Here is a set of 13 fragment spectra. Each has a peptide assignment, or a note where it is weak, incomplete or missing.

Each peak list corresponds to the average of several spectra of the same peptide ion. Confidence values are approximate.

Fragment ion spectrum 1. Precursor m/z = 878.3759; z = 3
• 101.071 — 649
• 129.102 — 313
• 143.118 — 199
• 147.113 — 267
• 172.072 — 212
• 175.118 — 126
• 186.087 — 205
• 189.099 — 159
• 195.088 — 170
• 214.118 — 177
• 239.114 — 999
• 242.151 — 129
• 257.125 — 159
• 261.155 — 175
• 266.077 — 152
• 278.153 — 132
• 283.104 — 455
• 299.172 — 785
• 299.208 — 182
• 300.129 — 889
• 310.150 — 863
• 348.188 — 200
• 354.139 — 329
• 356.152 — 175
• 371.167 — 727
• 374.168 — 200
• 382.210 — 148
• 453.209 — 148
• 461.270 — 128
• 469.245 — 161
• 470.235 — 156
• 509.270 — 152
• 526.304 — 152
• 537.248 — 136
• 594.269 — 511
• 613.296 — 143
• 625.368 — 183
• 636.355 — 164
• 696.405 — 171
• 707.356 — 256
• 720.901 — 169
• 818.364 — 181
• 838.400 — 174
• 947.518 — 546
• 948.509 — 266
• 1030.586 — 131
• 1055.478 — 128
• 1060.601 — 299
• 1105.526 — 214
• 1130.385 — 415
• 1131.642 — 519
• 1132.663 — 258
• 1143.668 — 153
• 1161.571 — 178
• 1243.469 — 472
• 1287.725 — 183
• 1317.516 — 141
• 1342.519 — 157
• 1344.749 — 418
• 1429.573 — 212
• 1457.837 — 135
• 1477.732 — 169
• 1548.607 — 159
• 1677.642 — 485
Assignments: 147.113 is y1; 278.153 is y2; 537.248 is y5; 594.269 is y6; 707.356 is y7; 838.400 is y8; 1317.516 is y10; 1677.642 is y14; 172.072 is b2; 300.129 is b3; 371.167 is b4; 470.235 is b5; 129.102 is y1-H2O; 283.104 is b3-NH3; 354.139 is b4-NH3; 453.209 is b5-NH3; 257.125 is internal GQA; 299.172 is internal QAV; 374.168 is internal GTNT; 101.071 is imm. Q
Assignment: NGQAVGTNTIGSSEAC[+305.0682]MLGGMAMK
Confidence in the match: 0.99
Mods: glutathionylation on C16
Molecular formula: C102H173N31O40S5
Bond coverage: 12 of 23

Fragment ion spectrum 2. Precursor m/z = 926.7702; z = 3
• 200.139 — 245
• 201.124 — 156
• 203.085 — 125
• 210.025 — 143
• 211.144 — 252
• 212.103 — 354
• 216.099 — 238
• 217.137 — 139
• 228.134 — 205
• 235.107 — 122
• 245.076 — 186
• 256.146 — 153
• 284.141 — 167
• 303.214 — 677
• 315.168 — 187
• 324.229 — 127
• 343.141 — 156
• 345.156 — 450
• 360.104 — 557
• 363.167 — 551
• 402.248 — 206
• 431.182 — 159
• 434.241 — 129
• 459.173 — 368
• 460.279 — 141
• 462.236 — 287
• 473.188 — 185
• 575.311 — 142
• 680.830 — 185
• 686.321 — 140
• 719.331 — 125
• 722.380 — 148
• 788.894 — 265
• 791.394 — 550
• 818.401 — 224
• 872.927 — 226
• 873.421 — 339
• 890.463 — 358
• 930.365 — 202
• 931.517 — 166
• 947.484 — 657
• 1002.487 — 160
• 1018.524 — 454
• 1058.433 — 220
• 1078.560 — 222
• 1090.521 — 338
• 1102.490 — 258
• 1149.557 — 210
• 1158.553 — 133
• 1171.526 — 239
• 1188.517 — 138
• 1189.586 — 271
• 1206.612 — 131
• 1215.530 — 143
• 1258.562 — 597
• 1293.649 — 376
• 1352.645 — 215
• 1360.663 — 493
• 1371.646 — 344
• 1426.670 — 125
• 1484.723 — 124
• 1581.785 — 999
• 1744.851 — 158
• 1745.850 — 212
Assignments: 460.279 is y4; 575.311 is y5; 722.380 is y6; 890.463 is y8; 947.484 is y9; 1018.524 is y10; 1149.557 is y11; 1360.663 is y13; 680.830 is y13++; 203.085 is b2; 1188.517 is b12; 873.421 is y8-NH3; 343.141 is internal PNM
Assignment: AMIDGEANASVEL[+15.9949]TPNMAGPAFDALEK
Confidence in the match: 0.90
Mods: oxidation on L13
Molecular formula: C118H188N30O43S2
Bond coverage: 10 of 26

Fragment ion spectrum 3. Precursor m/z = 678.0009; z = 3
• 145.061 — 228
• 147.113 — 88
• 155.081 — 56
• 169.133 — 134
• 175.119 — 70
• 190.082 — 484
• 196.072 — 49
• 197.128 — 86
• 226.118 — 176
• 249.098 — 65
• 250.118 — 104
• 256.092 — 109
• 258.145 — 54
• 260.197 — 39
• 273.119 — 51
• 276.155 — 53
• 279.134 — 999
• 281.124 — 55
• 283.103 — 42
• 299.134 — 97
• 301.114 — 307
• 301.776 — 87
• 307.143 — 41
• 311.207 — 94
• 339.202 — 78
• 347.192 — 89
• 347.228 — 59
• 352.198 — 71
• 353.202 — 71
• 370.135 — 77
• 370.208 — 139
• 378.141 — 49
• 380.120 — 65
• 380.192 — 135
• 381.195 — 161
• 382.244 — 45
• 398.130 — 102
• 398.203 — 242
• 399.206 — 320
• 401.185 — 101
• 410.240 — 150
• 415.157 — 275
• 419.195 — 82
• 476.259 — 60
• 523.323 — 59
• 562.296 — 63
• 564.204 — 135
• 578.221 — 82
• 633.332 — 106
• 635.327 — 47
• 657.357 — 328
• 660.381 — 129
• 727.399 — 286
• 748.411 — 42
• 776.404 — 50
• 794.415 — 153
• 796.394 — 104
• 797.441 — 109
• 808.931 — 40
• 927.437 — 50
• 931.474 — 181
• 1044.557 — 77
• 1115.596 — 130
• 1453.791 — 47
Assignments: 147.113 is y1; 276.155 is y2; 347.192 is y3; 657.357 is y6; 794.415 is y7; 931.474 is y8; 1044.557 is y9; 1115.596 is y10; 1453.791 is y14; 727.399 is y14++; 808.931 is y15++; 258.145 is y2-H2O; 776.404 is y7-H2O; 398.130 is b3-H2O; 226.118 is internal PGA; 339.202 is internal PGAI; 410.240 is internal PGAIA; 523.323 is internal PGAIAI
Assignment: [+58.0055]-DQNYPGAIAIHHPNVAEK
Confidence in the match: 0.99
Mods: carboxymethylation on the N-terminus
Molecular formula: C89H134N26O29
Bond coverage: 10 of 17

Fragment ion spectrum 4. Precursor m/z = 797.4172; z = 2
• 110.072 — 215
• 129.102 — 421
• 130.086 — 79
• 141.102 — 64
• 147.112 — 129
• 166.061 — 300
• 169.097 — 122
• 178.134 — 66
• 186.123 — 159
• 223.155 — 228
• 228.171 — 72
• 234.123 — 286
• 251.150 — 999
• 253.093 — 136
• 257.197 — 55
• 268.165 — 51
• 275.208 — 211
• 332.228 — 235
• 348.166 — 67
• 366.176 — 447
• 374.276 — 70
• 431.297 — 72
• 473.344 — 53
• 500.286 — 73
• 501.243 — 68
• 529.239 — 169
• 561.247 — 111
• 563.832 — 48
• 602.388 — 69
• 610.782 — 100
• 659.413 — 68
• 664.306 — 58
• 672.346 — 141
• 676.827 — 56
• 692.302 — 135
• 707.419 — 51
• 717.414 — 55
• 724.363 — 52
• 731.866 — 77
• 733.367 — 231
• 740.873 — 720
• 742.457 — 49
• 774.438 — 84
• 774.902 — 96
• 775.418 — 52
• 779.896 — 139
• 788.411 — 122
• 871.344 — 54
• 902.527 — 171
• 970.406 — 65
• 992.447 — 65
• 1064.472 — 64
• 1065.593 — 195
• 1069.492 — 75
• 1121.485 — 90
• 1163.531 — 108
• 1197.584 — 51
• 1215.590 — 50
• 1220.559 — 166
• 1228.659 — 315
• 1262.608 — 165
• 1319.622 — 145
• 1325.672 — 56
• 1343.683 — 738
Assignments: 147.112 is y1; 275.208 is y2; 374.276 is y3; 473.344 is y4; 602.388 is y5; 717.414 is y6; 902.527 is y7; 1065.593 is y8; 1228.659 is y9; 1343.683 is y10; 672.346 is y10++; 740.873 is y11++; 251.150 is b2; 366.176 is b3; 529.239 is b4; 692.302 is b5; 992.447 is b7; 1121.485 is b8; 561.247 is b8++; 1220.559 is b9; 610.782 is b9++; 1319.622 is b10; 724.363 is b11++; 129.102 is y1-H2O; 130.086 is y1-NH3; 257.197 is y2-H2O; 1325.672 is y10-H2O; 731.866 is y11-H2O++; 348.166 is b3-H2O; 223.155 is a2; 501.243 is a4; 664.306 is a5; 788.411 is p-H2O++; 228.171 is internal VK; 253.093 is internal HD; 110.072 is imm. H
Assignment: LHDYYK[+57.0215]DEVVKK
Confidence in the match: 0.60
Other possibilities: LHDYYKD[+57.0215]EVVKK, probability 0.30

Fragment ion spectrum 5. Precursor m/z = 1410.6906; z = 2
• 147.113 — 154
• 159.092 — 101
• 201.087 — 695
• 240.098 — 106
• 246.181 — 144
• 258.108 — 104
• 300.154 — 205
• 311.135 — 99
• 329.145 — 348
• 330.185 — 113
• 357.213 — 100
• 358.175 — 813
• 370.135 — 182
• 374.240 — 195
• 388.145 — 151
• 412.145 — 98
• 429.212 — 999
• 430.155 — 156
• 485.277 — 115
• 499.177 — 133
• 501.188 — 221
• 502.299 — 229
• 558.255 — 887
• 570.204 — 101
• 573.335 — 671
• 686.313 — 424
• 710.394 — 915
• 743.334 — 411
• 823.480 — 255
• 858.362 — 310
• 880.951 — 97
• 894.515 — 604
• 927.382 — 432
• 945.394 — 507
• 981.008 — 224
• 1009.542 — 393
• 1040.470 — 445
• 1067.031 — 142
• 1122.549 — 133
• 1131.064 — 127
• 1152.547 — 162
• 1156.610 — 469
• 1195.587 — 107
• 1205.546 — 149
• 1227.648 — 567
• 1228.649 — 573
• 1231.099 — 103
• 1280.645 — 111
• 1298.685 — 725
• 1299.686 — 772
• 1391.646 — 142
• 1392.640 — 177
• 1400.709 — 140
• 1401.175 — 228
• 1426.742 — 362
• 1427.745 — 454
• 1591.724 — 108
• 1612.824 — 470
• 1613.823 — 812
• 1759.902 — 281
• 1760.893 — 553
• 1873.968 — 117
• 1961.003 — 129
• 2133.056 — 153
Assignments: 147.113 is y1; 246.181 is y2; 374.240 is y3; 502.299 is y4; 573.335 is y5; 710.394 is y6; 823.480 is y7; 894.515 is y8; 1009.542 is y9; 1156.610 is y10; 1227.648 is y11; 1298.685 is y12; 1426.742 is y13; 1612.824 is y14; 1759.902 is y15; 357.213 is y3-NH3; 358.175 is b3-NH3; 429.212 is b4-NH3; 300.154 is internal DAL; 388.145 is internal QGDS; 159.092 is imm. W; 1228.649 is y11 iso1; 1299.686 is y12 iso1; 1427.745 is y13 iso1; 1613.823 is y14 iso1; 1760.893 is y15 iso1
Assignment: QFVADQGDSLFWQAAFDALHAQQVK
Confidence in the match: 0.99
Mods: none
Molecular formula: C129H186N34O38
Bond coverage: 15 of 24

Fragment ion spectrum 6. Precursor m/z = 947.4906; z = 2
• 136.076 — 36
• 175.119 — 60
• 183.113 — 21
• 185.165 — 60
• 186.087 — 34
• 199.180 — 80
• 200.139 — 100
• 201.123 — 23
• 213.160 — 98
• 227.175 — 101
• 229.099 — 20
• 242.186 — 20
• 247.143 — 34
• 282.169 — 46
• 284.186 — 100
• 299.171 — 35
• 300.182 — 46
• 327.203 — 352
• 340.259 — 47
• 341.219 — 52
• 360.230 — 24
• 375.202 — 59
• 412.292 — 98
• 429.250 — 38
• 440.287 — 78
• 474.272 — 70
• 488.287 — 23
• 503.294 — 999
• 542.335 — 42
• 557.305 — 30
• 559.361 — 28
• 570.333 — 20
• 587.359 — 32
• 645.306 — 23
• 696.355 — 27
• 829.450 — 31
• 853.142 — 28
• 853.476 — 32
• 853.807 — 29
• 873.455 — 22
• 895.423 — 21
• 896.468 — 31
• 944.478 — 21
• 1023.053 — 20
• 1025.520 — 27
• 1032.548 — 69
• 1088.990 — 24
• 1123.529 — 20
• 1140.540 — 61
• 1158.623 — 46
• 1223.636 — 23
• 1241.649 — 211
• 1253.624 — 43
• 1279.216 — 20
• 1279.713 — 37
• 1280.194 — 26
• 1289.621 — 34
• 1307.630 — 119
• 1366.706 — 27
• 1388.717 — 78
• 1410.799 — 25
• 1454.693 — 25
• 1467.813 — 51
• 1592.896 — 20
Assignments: 175.119 is y1; 503.294 is y5; 1307.630 is y13; 1454.693 is y14; 213.160 is b2; 327.203 is b3; 440.287 is b4; 587.359 is b5; 1289.621 is y13-H2O; 645.306 is y13-H2O++; 570.333 is b5-NH3; 185.165 is a2; 412.292 is a4; 559.361 is a5; 341.219 is internal LNI; 375.202 is internal NIF; 488.287 is internal LNIF
Assignment: VLNIFPSI[+31.9898]DTGVCAASVR
Confidence in the match: 0.90
Mods: dioxidation on I8
Molecular formula: C82H136N22O27S
Bond coverage: 6 of 17

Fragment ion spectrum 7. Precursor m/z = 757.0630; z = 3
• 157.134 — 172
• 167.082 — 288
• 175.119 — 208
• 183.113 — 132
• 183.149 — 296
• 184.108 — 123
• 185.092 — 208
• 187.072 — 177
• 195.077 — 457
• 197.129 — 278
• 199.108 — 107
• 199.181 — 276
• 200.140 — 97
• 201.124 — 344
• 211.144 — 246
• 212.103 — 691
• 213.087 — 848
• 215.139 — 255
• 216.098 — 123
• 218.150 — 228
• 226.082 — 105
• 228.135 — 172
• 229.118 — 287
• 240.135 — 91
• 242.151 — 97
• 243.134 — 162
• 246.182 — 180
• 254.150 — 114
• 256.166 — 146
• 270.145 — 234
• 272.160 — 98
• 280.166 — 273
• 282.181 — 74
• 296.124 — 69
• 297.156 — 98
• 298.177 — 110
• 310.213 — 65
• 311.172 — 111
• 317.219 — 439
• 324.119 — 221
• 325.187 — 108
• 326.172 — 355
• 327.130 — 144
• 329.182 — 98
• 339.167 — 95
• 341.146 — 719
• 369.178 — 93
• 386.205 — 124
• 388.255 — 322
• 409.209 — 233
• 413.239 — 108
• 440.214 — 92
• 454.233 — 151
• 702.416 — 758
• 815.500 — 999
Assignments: 246.182 is y2; 317.219 is y3; 388.255 is y4; 702.416 is y7; 815.500 is y8; 242.151 is internal AAV; 254.150 is internal SLA-H2O; 256.166 is internal LAA; 272.160 is internal SLA; 326.172 is internal IDP; 327.130 is internal DPN; 341.146 is internal PNE; 386.205 is internal NSLA; 413.239 is internal LIAD; 440.214 is internal IDPN; 454.233 is internal PNEL
Assignment: EM[+43.0058]LIADGIDPNELLNSLAAVK
Confidence in the match: 0.90
Mods: carbamylation on M2
Molecular formula: C98H165N25O34S
Bond coverage: 5 of 20

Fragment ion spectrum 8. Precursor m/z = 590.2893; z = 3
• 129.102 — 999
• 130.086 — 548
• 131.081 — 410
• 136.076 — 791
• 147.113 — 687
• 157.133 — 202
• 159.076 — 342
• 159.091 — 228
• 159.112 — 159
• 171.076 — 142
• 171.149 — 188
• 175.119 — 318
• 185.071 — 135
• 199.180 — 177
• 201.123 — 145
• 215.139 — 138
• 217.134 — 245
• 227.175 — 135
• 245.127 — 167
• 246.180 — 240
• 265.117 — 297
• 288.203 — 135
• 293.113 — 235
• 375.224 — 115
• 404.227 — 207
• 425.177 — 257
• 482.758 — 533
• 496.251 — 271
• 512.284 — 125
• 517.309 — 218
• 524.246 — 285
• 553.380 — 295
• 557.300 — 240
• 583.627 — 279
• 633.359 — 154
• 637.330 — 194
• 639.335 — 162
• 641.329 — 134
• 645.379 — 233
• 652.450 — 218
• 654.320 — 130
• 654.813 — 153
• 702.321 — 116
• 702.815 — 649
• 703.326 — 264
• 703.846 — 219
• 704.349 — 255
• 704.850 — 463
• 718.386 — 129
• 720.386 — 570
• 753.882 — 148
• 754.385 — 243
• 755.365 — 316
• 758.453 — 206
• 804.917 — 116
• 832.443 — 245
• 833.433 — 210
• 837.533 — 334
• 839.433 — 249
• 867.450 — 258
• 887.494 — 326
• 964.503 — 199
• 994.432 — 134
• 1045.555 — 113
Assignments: 147.113 is y1; 246.180 is y2; 375.224 is y3; 512.284 is y4; 641.329 is y5; 755.365 is y6; 159.076 is b2; 425.177 is b4; 129.102 is y1-H2O; 130.086 is y1-NH3; 131.081 is a2
Assignment: SAEHV[+31.9898]LTMLNEHEVK
Confidence in the match: 0.99
Mods: dioxidation on V5
Molecular formula: C74H121N21O27S
Bond coverage: 8 of 14

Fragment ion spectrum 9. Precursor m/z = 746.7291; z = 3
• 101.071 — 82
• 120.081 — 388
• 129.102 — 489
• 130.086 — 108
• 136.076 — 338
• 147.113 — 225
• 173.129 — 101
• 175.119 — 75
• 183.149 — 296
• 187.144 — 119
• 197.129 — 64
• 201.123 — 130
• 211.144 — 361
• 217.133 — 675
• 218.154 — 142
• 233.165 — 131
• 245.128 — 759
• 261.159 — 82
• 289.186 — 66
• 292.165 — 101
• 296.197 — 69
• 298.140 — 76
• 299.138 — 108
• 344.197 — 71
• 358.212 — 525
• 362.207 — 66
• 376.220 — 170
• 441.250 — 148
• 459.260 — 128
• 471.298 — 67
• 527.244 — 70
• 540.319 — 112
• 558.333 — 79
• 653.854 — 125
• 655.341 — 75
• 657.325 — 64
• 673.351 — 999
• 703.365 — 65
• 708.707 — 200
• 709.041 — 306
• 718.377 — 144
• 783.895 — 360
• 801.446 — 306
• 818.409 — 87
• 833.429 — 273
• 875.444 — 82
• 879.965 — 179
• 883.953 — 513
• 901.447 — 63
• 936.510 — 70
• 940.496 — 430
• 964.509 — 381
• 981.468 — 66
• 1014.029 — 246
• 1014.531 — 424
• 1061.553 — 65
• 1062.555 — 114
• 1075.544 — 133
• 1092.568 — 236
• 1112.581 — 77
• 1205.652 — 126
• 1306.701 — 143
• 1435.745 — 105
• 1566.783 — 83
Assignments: 147.113 is y1; 289.186 is y3; 376.220 is y4; 673.351 is y7; 801.446 is y8; 964.509 is y9; 1092.568 is y10; 1205.652 is y11; 1306.701 is y12; 653.854 is y12++; 1435.745 is y13; 718.377 is y13++; 1566.783 is y14; 783.895 is y14++; 833.429 is y15++; 883.953 is y16++; 940.496 is y17++; 709.041 is y19+++; 211.144 is b2; 129.102 is y1-H2O; 130.086 is y1-NH3; 201.123 is y2-NH3; 358.212 is y4-H2O; 655.341 is y7-H2O; 1075.544 is y10-NH3; 875.444 is y16-NH3++; 183.149 is a2; 292.165 is internal YK; 298.140 is internal PAE; 527.244 is internal PAESAA; 101.071 is imm. Q; 120.081 is imm. F; 136.076 is imm. Y
Assignment: IPF[+0.9840]LTVMETLQYKPAESAAK
Confidence in the match: 0.99
Mods: deamidation on F3
Molecular formula: C103H164N22O31S
Bond coverage: 16 of 19

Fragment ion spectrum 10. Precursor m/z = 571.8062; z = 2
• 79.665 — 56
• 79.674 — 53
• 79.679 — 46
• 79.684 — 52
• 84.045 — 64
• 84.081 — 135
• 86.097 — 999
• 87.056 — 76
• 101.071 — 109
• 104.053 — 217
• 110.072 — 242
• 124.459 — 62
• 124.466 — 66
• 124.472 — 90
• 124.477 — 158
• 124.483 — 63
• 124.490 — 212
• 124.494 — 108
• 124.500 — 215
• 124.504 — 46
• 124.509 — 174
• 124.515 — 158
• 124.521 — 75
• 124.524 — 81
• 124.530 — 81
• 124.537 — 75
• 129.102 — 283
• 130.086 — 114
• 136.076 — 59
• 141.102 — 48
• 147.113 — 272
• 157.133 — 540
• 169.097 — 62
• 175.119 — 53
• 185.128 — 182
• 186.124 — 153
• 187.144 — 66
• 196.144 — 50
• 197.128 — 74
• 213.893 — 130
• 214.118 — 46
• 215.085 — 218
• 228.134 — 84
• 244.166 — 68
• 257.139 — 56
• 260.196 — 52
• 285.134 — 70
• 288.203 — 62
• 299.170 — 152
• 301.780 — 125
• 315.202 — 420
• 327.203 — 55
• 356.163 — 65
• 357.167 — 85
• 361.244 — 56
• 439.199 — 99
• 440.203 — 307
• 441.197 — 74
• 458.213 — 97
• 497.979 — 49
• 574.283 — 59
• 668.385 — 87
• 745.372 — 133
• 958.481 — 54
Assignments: 147.113 is y1; 315.202 is y3; 745.372 is y7; 958.481 is y9; 185.128 is b2; 299.170 is b3; 129.102 is y1-H2O; 130.086 is y1-NH3; 157.133 is a2; 327.203 is internal INV; 441.197 is internal DQ[+0.9840]VP; 84.081 is imm. K-NH3; 86.097 is imm. L/I; 87.056 is imm. N
Assignment: AINVSDQ[+0.9840]VPAK
Confidence in the match: 0.99
Mods: deamidation on Q7
Molecular formula: C49H83N13O18
Bond coverage: 5 of 10

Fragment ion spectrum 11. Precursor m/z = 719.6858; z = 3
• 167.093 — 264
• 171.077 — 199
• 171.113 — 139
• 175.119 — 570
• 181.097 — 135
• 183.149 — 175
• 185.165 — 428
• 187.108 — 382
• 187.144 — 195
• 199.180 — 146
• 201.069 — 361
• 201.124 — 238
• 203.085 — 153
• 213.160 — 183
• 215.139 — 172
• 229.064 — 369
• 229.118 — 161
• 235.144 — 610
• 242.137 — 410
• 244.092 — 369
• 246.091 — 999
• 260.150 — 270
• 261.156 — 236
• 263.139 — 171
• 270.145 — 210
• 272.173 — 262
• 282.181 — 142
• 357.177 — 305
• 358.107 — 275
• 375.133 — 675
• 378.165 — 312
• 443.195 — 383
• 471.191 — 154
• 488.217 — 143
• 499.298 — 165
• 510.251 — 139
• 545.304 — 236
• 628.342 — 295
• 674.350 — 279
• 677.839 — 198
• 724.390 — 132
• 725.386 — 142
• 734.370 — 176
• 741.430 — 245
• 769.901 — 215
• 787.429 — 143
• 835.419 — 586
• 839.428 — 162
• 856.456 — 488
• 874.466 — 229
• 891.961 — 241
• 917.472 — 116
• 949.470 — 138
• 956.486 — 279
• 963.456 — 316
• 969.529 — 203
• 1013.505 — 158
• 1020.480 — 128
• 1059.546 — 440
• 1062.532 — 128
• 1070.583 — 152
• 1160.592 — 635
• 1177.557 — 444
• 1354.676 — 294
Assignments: 175.119 is y1; 545.304 is y4; 674.350 is y5; 787.429 is y6; 874.466 is y7; 1059.546 is y9; 1160.592 is y10; 1354.676 is y11; 677.839 is y11++; 769.901 is y13++; 835.419 is y14++; 891.961 is y15++; 956.486 is y16++; 1013.505 is y17++; 246.091 is b2; 375.133 is b3; 488.217 is b4; 856.456 is y7-H2O; 229.064 is b2-NH3; 358.107 is b3-NH3; 471.191 is b4-NH3; 201.124 is internal SL; 203.085 is internal MA; 244.092 is internal NE; 357.177 is internal NEL; 510.251 is internal MALH[+57.0215]
Assignment: MNELMALH[+57.0215]TGQSLEQIER
Confidence in the match: 0.99
Mods: carbamidomethylation on H8
Molecular formula: C89H149N27O31S2
Bond coverage: 13 of 17

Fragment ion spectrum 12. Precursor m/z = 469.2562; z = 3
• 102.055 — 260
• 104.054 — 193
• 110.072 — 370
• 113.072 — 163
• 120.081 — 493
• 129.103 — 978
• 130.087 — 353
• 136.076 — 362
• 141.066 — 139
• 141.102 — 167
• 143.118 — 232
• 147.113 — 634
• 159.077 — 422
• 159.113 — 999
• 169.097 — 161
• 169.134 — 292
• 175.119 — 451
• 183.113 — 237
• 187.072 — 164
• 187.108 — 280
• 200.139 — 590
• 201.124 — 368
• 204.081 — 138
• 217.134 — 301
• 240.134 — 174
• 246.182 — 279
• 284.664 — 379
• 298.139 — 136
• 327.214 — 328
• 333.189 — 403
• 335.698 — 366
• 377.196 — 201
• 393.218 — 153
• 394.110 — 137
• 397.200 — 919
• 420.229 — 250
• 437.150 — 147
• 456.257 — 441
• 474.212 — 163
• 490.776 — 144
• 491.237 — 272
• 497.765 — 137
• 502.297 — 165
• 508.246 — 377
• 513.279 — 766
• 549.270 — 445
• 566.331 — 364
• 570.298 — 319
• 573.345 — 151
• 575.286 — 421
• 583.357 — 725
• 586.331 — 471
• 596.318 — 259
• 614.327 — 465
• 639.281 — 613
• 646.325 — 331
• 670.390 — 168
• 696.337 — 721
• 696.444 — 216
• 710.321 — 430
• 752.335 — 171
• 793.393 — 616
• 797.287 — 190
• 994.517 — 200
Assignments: 147.113 is y1; 246.182 is y2; 393.218 is y3; 508.246 is y4; 639.281 is y5; 710.321 is y6; 583.357 is b6; 696.444 is b7; 129.103 is y1-H2O; 130.087 is y1-NH3; 575.286 is y5-CH4SO; 646.325 is y6-CH4SO; 566.331 is b6-NH3; 104.054 is imm. M
Assignment: KLVGANIAMDM[+15.9949]VK
Confidence in the match: 0.98
Mods: oxidation on M11
Molecular formula: C60H108N16O18S2
Bond coverage: 7 of 12

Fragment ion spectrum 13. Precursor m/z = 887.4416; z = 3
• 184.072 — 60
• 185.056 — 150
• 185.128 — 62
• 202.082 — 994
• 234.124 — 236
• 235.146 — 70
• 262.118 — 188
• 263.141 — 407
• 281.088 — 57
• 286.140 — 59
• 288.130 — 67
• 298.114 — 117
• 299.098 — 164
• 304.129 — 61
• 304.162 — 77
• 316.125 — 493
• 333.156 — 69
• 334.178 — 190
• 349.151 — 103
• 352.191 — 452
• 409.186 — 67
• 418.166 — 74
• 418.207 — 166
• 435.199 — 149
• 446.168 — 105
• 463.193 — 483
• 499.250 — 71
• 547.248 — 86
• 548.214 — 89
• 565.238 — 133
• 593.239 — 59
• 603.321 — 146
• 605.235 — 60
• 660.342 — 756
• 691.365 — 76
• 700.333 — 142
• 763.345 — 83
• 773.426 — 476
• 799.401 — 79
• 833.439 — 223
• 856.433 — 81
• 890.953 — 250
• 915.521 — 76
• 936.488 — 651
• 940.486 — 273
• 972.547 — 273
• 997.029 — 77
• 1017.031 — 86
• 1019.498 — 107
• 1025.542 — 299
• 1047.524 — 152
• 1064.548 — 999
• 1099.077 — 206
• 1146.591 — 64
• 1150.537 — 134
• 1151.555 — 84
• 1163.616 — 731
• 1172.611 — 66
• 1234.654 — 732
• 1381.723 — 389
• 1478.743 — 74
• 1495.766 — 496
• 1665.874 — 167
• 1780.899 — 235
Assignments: 304.162 is y2; 418.207 is y3; 202.082 is b2; 316.125 is b3; 463.193 is b4; 1047.524 is y8-H2O; 1017.031 is y18-H2O++; 184.072 is b2-H2O; 185.056 is b2-NH3; 298.114 is b3-H2O; 299.098 is b3-NH3; 446.168 is b4-NH3; 593.239 is b5-NH3; 763.345 is b7-NH3; 288.130 is a3; 435.199 is a4; 286.140 is internal DGL; 333.156 is internal NFA; 334.178 is internal YLG; 349.151 is internal SNF; 409.186 is internal NFF
Assignment: NSNFFGLVDGLNFAVQYLGK[+58.0055]NER
Confidence in the match: 0.60

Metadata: In terms of species, the sample is from Escherichia coli. Spectra were acquired by HCD fragmentation.